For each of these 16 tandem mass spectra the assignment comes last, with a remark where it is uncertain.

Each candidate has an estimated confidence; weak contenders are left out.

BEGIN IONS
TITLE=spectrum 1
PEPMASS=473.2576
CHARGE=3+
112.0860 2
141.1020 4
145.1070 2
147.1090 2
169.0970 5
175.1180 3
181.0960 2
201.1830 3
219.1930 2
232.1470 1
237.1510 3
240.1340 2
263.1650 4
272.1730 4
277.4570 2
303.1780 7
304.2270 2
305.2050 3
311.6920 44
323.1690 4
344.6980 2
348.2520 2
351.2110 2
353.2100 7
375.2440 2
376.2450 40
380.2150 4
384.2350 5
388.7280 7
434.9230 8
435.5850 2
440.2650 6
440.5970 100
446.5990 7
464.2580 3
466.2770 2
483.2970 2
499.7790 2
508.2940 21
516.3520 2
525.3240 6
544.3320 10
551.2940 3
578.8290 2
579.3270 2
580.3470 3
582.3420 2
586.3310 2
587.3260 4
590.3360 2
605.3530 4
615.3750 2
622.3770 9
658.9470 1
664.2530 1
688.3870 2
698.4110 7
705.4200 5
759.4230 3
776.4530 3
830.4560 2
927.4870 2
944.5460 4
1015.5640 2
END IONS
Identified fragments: y1 +R 175.12 | y2 +P 272.17 | y4 +PR 525.32 | y4++ 263.17 | y5 +P 622.38 | y5++ 311.69 | b1 +(+304.21)-A 376.25 | b3 +PA 544.33 | b4 +A 615.38 | y4-NH3 508.29 | y5-NH3 605.35 | y5-NH3++ 303.18 | y6-H3PO4 705.42 | y6-H3PO4++ 353.21 | y7-H3PO4 776.45 | y7-H3PO4++ 388.73 | y9-H3PO4 944.55 | b5-H3PO4 698.41 | a1 348.25 | precursor-H3PO4+++ 440.60 | internal-PA-CO 141.10 | internal-PA 169.10 | internal-PAA 240.13 | internal-PPR 351.21 | Imm-R-NH3 112.09
Best candidate: (+304.21)-APAAT(+79.97)PPRPR (prob. 99%)

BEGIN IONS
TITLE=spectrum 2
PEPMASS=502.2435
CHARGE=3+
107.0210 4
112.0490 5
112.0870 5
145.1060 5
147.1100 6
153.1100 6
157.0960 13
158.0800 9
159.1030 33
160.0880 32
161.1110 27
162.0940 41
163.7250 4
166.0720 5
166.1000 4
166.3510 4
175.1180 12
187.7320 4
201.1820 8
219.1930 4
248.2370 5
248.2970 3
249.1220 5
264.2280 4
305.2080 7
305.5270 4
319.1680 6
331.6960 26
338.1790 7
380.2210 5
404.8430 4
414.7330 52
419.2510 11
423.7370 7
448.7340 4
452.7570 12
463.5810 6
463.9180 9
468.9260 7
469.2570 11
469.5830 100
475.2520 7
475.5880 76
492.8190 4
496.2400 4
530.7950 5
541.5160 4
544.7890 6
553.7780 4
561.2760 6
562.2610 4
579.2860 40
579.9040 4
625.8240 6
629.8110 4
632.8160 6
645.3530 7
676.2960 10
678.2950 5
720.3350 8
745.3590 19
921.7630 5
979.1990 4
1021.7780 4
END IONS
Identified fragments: y1 +R 175.12 | y3 +SG 319.17 | y3++ 160.09 | y5 +PY 579.29 | b1 +(+304.21)-N 419.25 | b3++ +SR 331.70 | b4++ +P 380.22 | y5-H2O 561.28 | y5-NH3 562.26 | y7-H3PO4 745.36 | b3-NH3 645.35 | b5-H3PO4++ 414.73 | b7-H3PO4++ 544.79 | precursor-H3PO4+++ 469.58 | precursor-H2O+++ 496.24 | Imm-R-NH3 112.09 | whole tag 305.21
Best candidate: (+304.21)-NSRPS(+79.97)PYSGR (prob. 99%)

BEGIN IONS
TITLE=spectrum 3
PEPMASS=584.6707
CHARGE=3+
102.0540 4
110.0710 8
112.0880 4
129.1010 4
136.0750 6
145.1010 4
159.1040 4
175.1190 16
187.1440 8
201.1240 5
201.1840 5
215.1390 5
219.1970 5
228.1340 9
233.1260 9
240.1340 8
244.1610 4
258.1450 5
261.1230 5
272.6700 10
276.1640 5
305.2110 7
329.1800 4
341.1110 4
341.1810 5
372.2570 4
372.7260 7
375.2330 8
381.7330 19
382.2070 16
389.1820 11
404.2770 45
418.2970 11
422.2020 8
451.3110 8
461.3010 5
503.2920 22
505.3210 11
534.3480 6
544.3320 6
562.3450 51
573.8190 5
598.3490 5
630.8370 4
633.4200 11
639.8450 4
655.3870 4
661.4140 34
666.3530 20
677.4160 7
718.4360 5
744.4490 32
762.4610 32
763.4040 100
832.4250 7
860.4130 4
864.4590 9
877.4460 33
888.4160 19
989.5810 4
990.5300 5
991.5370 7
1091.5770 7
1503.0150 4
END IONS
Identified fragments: y1 +R 175.12 | y2 +T 276.16 | y3 +V 375.23 | y4 +Q 503.29 | y5 +Y 666.35 | y6 +P 763.40 | y6++ 382.21 | y7 +N 877.45 | y8 +L 990.53 | y9 +T 1091.58 | b1 +(+304.21)-V 404.28 | b2 +T 505.32 | b3 +G 562.35 | b4 +V 661.41 | b5 +T 762.46 | b7 +LN 989.58 | y7-NH3 860.41 | b3-H2O 544.33 | b5-H2O 744.45 | a3 534.35 | a4 633.42 | internal-TL-CO 187.14 | internal-VT 201.12 | internal-TL 215.14 | internal-LN 228.13 | internal-PY-CO 233.13 | internal-TGV-H2O 240.13 | internal-TGV 258.15 | internal-PY 261.12 | internal-TLN 329.18 | internal-PYQ 389.18 | Imm-Y 136.08 | whole tag 305.21
Best candidate: (+304.21)-VTGVTLNPYQVTR (prob. 99%)

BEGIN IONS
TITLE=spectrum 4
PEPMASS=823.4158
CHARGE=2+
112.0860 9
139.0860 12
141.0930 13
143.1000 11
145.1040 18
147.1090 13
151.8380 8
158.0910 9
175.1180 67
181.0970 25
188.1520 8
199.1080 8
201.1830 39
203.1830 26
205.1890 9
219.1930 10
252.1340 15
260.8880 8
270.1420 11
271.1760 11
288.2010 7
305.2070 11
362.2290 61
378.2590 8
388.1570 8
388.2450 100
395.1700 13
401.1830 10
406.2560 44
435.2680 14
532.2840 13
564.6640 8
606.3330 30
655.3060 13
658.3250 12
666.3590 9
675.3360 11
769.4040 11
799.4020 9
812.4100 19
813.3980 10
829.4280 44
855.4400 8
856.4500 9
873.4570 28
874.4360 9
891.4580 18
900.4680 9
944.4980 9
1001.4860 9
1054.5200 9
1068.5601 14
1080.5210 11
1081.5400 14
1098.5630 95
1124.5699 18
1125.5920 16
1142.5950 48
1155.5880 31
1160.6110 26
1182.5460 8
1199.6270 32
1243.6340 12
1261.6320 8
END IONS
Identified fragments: y1 +R 175.12 | y2 +L 288.20 | y3 +F 435.27 | y5 +GN 606.33 | y8 +PTS 891.46 | b1 +(+304.21)-T 406.26 | y1-NH3 158.09 | y2-NH3 271.18 | y4-NH3 532.28 | y8-H2O 873.46 | y8-NH3 874.44 | y9-H2O 944.50 | y11-H3PO4 1142.60 | a1 378.26 | internal-APT-H2O 252.13 | internal-APT 270.14 | Imm-R-NH3 112.09
Best candidate: (+304.21)-TPT(+79.97)APTSGNFLR (prob. 90%)

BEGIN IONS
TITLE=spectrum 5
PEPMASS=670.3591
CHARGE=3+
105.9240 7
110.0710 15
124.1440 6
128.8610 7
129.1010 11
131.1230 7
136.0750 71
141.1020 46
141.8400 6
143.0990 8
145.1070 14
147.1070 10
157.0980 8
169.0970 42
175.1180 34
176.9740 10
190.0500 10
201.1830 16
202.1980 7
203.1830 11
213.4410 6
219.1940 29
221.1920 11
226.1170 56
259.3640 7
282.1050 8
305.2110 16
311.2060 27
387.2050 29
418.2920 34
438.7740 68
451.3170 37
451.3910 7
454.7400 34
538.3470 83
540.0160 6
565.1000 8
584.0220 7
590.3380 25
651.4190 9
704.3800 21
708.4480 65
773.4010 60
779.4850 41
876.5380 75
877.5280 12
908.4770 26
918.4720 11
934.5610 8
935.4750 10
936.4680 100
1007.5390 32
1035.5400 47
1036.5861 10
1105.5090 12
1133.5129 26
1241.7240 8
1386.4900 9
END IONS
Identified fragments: y1 +K(+304.21) 451.32 | y2 +S 538.35 | y3 +L 651.42 | y4 +G 708.45 | y5 +A 779.49 | y6 +P 876.54 | y6++ 438.77 | b1 +(+304.21)-L 418.29 | b3 +GD 590.34 | b4 +N 704.38 | b7 +S(+79.97)YV 1133.51 | b5-H3PO4 773.40 | b6-H3PO4 936.47 | b7-H3PO4 1035.54 | a7 1105.51 | internal-PA-CO 141.10 | internal-PA 169.10 | internal-PAG 226.12 | Imm-Y 136.08 | whole tag 305.21
Best candidate: (+304.21)-LGDNS(+79.97)YVPAGLSK(+304.21) (prob. 99%)

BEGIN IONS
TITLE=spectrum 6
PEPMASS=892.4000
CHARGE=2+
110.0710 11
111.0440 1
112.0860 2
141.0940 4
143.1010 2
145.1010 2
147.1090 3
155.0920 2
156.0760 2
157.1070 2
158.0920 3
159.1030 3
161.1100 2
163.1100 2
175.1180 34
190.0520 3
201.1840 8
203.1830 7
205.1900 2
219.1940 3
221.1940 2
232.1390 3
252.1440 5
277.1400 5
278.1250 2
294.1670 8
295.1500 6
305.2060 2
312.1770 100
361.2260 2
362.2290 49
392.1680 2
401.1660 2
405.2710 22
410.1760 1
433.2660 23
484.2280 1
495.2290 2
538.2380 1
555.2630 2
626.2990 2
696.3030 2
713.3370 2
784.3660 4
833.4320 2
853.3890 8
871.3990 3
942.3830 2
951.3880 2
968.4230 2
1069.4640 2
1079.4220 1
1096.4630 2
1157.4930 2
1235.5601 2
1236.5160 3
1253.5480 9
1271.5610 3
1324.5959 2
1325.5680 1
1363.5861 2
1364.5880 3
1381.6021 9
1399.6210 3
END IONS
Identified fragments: y1 +R 175.12 | y2 +H 312.18 | y4 +GD 484.23 | y5 +A 555.26 | y6 +A 626.30 | y7 +S 713.34 | y8 +A 784.37 | b1 +(+304.21)-G 362.23 | b2 +A 433.27 | b6 833.43 | y1-H2O 157.11 | y1-NH3 158.09 | y2-H2O 294.17 | y2-NH3 295.15 | y3-NH3 410.18 | y5-NH3 538.24 | y7-NH3 696.30 | y9-H3PO4 853.39 | y10-H3PO4 968.42 | y11-H3PO4 1069.46 | y13-H3PO4 1253.55 | y14-H3PO4 1324.60 | a2 405.27 | internal-PSTD 401.17 | Imm-H 110.07 | Imm-R-NH3 112.09
Best candidate: (+304.21)-GAPSTDS(+79.97)ASAAGDHR (prob. 80%) or (+304.21)-GAPST(+79.97)DSASAAGDHR (prob. 10%)

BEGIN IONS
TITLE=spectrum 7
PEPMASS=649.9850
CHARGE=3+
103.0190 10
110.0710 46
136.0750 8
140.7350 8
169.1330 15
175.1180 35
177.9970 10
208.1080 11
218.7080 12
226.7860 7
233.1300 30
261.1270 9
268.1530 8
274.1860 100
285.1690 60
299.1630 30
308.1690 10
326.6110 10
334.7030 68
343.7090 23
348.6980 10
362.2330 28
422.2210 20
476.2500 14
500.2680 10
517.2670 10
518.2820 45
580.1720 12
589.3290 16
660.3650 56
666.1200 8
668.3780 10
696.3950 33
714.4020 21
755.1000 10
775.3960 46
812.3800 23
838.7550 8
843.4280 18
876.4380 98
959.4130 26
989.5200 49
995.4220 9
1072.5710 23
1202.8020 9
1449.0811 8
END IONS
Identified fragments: y1 +R 175.12 | y2 +V 274.19 | y4 +SD 476.25 | y5 +L 589.33 | y6 +A 660.37 | y7 +D 775.40 | y8 +T 876.44 | y9 +I 989.52 | b1 +(+304.21)-G 362.23 | b5 812.38 | b6 +M(+15.99) 959.41 | b3-H3PO4 518.28 | b5-H3PO4 714.40 | internal-M(+15.99)I-CO 233.13 | internal-M(+15.99)I 261.13
Best candidate: (+304.21)-GSS(+79.97)PVM(+15.99)ITDALSDVR (prob. 80%) or (+304.21)-GS(+79.97)SPVM(+15.99)ITDALSDVR (prob. 15%)

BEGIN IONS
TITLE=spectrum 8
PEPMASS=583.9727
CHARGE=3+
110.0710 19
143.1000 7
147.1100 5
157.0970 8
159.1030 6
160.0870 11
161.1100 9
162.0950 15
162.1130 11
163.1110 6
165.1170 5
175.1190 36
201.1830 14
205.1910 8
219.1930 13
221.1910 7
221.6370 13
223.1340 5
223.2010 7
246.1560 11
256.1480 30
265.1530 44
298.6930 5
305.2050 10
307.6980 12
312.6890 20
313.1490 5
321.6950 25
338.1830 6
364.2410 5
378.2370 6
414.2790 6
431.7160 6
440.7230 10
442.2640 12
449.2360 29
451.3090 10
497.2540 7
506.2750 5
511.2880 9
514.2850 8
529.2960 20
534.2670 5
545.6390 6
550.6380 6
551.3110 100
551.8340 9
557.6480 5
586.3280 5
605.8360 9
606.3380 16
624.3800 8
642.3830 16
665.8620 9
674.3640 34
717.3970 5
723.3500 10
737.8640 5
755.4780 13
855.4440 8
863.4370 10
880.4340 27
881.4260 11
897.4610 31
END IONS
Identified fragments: y1 +R 175.12 | y3++ +NR 223.13 | b1 +(+304.21)-H 442.26 | b1++ 221.64 | b2 +S 529.30 | b2++ 265.15 | b3 +L 642.38 | b3++ 321.70 | b4 +L 755.48 | b4++ 378.24 | y4-H3PO4 514.29 | y8-H3PO4 897.46 | y8-H3PO4++ 449.24 | y11-H3PO4++ 605.84 | b2-H2O 511.29 | b2-H2O++ 256.15 | b3-H2O 624.38 | b3-H2O++ 312.69 | a1 414.28 | precursor-H3PO4+++ 551.31 | internal-PSQ 313.15 | Imm-H 110.07
Best candidate: (+304.21)-HSLLPSQAS(+79.97)NRR (prob. 80%) or (+304.21)-HSLLPS(+79.97)QASNRR (prob. 15%)

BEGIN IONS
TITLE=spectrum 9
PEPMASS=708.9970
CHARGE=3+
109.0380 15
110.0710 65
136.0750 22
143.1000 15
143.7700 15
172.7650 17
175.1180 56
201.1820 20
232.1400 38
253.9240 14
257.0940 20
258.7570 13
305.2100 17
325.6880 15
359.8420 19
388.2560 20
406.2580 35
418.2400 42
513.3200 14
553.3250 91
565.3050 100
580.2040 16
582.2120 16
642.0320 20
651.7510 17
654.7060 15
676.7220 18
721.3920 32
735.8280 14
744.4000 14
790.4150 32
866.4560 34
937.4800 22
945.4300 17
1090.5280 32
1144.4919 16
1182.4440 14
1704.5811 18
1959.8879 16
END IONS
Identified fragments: y1 +R 175.12 | y2 +G 232.14 | y4 +SV 418.24 | y5 +F 565.31 | y7 +GV 721.39 | b1 +(+304.21)-T 406.26 | b2 +F 553.33 | b5 +PSE 866.46 | b6 +A 937.48 | y8-H3PO4 790.42 | b8-H2O 1090.53 | whole tag 305.21
Best candidate: (+304.21)-TFPSEAGNES(+79.97)GVFSVGR (prob. 99%)

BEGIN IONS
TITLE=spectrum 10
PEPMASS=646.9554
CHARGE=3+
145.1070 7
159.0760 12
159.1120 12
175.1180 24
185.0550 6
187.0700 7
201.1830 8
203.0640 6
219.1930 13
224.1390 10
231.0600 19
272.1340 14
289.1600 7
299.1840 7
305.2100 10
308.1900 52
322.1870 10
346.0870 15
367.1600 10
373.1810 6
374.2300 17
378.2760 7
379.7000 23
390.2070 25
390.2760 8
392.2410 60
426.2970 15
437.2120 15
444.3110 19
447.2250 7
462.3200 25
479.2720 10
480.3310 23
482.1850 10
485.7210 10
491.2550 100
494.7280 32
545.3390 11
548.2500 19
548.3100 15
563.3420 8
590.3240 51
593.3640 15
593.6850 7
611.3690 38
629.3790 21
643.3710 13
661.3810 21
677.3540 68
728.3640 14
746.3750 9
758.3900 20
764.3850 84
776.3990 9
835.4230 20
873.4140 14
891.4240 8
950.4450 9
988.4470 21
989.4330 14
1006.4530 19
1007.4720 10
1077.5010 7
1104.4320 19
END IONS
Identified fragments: y1 +R 175.12 | y2 +N 289.16 | y3 +T 390.21 | y4 +T 491.26 | y5 +V 590.32 | y6 +S 677.35 | y7 +S 764.39 | y8 +A 835.42 | y9 +D 950.45 | b1 +(+304.21)-S 392.24 | b2 +S 479.27 | b7 1104.43 | y2-NH3 272.13 | y3-NH3 373.18 | y7-H2O 746.38 | b4-H3PO4 661.38 | b5-H3PO4 776.40 | b6-H3PO4 891.42 | b7-H3PO4 1006.45 | b8-H3PO4 1077.50 | internal-AS 159.08 | internal-DA 187.07 | internal-DD-CO 203.06 | internal-DD 231.06 | internal-DDD 346.09 | whole tag 305.21
Best candidate: (+304.21)-SSS(+79.97)LDDDASSVTTNR (prob. 95%)

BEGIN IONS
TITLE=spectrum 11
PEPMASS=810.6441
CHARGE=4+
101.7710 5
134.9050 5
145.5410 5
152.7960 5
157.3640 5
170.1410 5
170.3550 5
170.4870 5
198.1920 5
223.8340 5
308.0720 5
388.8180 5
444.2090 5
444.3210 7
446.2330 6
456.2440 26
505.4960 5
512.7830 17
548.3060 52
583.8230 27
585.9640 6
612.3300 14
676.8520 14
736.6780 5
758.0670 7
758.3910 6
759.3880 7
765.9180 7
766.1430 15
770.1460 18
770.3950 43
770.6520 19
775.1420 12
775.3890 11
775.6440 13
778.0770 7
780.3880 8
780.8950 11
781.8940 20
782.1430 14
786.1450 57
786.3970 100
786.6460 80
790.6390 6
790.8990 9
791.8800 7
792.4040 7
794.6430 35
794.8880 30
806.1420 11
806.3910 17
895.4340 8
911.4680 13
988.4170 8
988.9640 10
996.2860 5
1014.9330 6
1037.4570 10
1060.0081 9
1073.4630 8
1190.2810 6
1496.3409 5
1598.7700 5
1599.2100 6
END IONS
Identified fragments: y4 446.23 | y18++ 1037.46 | b5 911.47 | b5++ 456.24 | b6++ +I 512.78 | b7++ +A 548.31 | b8++ +A 583.82 | b9++ +G 612.33 | b10++ +E 676.85 | y14-H3PO4++ 780.39 | y16-H3PO4++ 895.43 | precursor-H3PO4++++ 786.15 | precursor-CH4SO++++ 794.64 | precursor-H2O++++ 806.14 | precursor-NH3++++ 806.39 | y14-H3PO4++ isotope 780.90 | precursor-H3PO4++++ isotope 786.40 | precursor-H3PO4++++ 2nd isotope 786.65 | precursor-CH4SO++++ isotope 794.89
Best candidate: (+304.21)-RGYTEIAAGETEPLRETS(+79.97)TSM(+15.99)ISPSR (prob. 25%) or (+304.21)-RGYTEIAAGETEPLRETSTS(+79.97)M(+15.99)ISPSR (prob. 25%) or (+304.21)-RGYTEIAAGETEPLRETST(+79.97)SM(+15.99)ISPSR (prob. 15%) or (+304.21)-RGYTEIAAGETEPLRET(+79.97)STSM(+15.99)ISPSR (prob. 15%)

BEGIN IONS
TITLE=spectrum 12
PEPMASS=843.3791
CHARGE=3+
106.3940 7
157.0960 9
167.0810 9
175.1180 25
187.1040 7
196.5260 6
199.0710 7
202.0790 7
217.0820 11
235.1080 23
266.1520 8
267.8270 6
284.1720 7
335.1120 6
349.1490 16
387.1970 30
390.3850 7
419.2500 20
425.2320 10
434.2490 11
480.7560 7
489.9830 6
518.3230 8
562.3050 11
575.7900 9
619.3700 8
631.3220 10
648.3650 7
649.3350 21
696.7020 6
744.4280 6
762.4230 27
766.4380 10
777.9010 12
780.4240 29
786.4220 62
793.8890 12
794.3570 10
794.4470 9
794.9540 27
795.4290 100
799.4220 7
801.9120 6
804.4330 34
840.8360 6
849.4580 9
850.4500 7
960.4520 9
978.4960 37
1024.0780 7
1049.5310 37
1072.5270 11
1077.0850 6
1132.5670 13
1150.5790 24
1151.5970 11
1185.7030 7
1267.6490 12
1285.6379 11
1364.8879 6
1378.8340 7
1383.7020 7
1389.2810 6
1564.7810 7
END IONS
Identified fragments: b1 +(+304.21)-E 434.25 | b2 +Q 562.31 | b3 +S 649.34 | b4 +L 762.42 | b5 +S 849.46 | b6 +E 978.50 | b7 +A 1049.53 | b8 +T 1150.58 | y2-H3PO4 235.11 | y3-H3PO4 349.15 | b3-H2O 631.32 | b8-H2O 1132.57
Best candidate: (+304.21)-EQSLSEATPSVSTANSTSNS(+79.97)F (prob. 80%)

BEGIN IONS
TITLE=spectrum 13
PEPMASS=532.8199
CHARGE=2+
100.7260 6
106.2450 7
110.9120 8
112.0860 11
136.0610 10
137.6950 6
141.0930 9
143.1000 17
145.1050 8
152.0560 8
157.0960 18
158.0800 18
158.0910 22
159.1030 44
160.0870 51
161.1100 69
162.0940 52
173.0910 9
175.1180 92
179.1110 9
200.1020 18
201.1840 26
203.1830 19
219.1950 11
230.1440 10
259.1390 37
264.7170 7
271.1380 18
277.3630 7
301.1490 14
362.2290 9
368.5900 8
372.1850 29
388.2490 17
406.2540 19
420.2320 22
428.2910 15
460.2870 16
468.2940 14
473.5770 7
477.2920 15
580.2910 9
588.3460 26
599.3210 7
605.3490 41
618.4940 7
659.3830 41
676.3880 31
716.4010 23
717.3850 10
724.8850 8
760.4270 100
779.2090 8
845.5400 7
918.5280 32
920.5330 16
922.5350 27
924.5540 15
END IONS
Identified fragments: y1 +R 175.12 | y4 +AIT 460.29 | y5 +Q 588.35 | y6 +A 659.38 | b1 +(+304.21)-T 406.25 | b2 +A 477.29 | b3 +Q 605.35 | b4 +A 676.39 | y1-NH3 158.09 | y2-NH3 259.14 | internal-AQA 271.14 | Imm-R-NH3 112.09
Best candidate: (+304.21)-TAQAITR (prob. 98%)

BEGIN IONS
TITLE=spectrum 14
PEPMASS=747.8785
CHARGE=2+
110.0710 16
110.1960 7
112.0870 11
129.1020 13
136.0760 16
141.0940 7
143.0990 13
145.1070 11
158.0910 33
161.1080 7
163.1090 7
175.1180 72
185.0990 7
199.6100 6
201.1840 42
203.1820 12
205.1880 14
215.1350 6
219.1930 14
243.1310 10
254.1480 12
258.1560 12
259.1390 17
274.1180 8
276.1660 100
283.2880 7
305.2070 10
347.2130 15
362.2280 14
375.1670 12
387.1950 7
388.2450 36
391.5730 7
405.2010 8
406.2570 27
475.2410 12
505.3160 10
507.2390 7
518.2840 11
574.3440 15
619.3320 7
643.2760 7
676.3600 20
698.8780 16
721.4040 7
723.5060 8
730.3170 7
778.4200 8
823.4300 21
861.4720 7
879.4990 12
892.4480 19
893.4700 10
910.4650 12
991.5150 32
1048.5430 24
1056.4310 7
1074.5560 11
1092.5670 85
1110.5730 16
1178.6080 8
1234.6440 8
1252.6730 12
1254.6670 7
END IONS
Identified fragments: y1 +R 175.12 | y2 +T 276.17 | y3 +E 405.20 | y4 +L 518.28 | y5 +T 619.33 | y6 +G 676.36 | y7 +F 823.43 | b1 +(+304.21)-T 406.26 | b2 +V 505.32 | y1-NH3 158.09 | y2-H2O 258.16 | y2-NH3 259.14 | y3-H2O 387.20 | y8-H3PO4 892.45 | y9-H3PO4 991.52 | b3-H3PO4 574.34 | b4-H3PO4 721.40 | b6-H3PO4 879.50 | precursor-H3PO4++ 698.88 | internal-LE 243.13 | Imm-R-NH3 112.09
Best candidate: (+304.21)-TVS(+79.97)FGTLETR (prob. 99%)

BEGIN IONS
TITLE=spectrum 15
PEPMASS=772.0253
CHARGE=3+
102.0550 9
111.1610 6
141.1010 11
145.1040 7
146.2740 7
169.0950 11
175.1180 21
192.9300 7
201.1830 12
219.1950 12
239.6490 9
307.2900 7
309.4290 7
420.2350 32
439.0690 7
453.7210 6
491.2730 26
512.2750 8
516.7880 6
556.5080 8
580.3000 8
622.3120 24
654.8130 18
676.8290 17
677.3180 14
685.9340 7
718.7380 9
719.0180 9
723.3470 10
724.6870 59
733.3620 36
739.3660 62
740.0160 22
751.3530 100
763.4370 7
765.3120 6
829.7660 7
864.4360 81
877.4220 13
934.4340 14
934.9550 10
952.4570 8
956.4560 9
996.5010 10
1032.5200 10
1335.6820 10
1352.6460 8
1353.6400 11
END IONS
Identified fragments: y1 +R 175.12 | y3++ +FR 239.65 | b1 +(+304.21)-D 420.24 | b2 +A 491.27 | b3 +M 622.31 | b4 +E 751.35 | b5 +L 864.44 | b7 +PA 1032.52 | y13-H3PO4 1352.65 | y13-H3PO4++ 676.83 | y14-H3PO4++ 733.36 | precursor-H3PO4+++ 739.37 | internal-PA-CO 141.10 | internal-PA 169.10 | Imm-E 102.06 | y13-H3PO4 isotope 1353.64
Best candidate: (+304.21)-DAMELPATSSSSSTS(+79.97)FRR (prob. 20%) or (+304.21)-DAMELPATSSSSS(+79.97)TSFRR (prob. 15%) or (+304.21)-DAMELPATSSSS(+79.97)STSFRR (prob. 15%) or (+304.21)-DAMELPATSSS(+79.97)SSTSFRR (prob. 10%)

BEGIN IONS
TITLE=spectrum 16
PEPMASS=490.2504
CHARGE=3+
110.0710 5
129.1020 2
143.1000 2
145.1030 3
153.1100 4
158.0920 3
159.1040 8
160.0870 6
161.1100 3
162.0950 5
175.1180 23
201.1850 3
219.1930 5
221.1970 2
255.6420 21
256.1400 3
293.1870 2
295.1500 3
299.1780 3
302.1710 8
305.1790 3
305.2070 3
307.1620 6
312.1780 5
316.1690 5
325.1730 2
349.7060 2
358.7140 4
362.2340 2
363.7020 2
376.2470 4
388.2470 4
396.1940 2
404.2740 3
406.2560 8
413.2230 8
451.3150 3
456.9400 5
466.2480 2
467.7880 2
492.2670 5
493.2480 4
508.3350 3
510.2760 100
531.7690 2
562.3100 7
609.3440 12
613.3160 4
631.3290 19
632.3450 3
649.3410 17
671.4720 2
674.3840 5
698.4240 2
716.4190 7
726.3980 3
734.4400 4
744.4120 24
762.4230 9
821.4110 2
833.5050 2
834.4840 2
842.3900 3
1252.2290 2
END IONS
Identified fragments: y1 +R 175.12 | y2 +H 312.18 | y3 +T 413.22 | y4 +P 510.28 | y4++ 255.64 | y5 +V 609.34 | y5++ 305.18 | b1 +(+304.21)-T 406.26 | y1-NH3 158.09 | y2-NH3 295.15 | y3-NH3 396.19 | y4-H2O 492.27 | y4-NH3 493.25 | b3-H3PO4 562.31 | b4-H3PO4 649.34 | b5-H3PO4 762.42 | b5-H2O 842.39 | Imm-H 110.07
Best candidate: (+304.21)-TSS(+79.97)SLVPTHR (prob. 65%) or (+304.21)-TS(+79.97)SSLVPTHR (prob. 30%) or (+304.21)-TSSS(+79.97)LVPTHR (prob. 5%)

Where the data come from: Taxon: Phaeodactylum tricornutum. Digestion was done with trypsin. Recorded on LTQ Orbitrap Velos.